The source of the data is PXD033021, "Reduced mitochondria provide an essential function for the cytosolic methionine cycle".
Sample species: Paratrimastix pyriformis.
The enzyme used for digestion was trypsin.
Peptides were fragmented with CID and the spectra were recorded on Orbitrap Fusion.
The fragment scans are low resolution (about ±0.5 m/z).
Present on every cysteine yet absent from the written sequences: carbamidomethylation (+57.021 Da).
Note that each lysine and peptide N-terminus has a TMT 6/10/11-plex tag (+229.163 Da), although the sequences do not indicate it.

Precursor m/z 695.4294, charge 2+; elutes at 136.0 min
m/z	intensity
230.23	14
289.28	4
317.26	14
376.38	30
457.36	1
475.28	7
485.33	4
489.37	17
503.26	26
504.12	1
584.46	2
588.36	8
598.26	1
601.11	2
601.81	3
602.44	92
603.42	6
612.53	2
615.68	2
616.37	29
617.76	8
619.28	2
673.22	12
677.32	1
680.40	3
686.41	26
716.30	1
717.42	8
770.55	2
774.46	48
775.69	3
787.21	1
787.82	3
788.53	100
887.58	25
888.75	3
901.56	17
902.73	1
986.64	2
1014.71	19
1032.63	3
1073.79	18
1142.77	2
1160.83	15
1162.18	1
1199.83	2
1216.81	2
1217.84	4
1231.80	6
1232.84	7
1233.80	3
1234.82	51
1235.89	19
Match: SWLGDLLK, probability 99%
Formula: C60[13C]8H110N12[15N]2O16
Mass error: +0.7 ppm
Explained intensity: 76%
From protein: ZZ-type domain-containing protein (PAPYR_6904, A0ABQ8UJT9)
Taxon: Paratrimastix pyriformis
Neutral mass: 1388.844 Da
Residues the ladder does not order: none
Matched peaks: 289.28 = a1, 317.26 = b1, 376.38 = y1, 475.28 = a2, 485.33 = b2-H2O, 489.37 = y2, 503.26 = b2, 504.12 = b2 13C, 588.36 = a3, 602.44 = y3, 603.42 = y3 13C, 616.37 = b3, 673.22 = b4, 686.41 = parent-H2O²⁺, 717.42 = y4, 770.55 = b5-H2O, 774.46 = y5, 788.53 = b5, 887.58 = y6, 888.75 = y6 13C, 901.56 = b6, 902.73 = b6 13C, 1014.71 = b7, 1073.79 = y7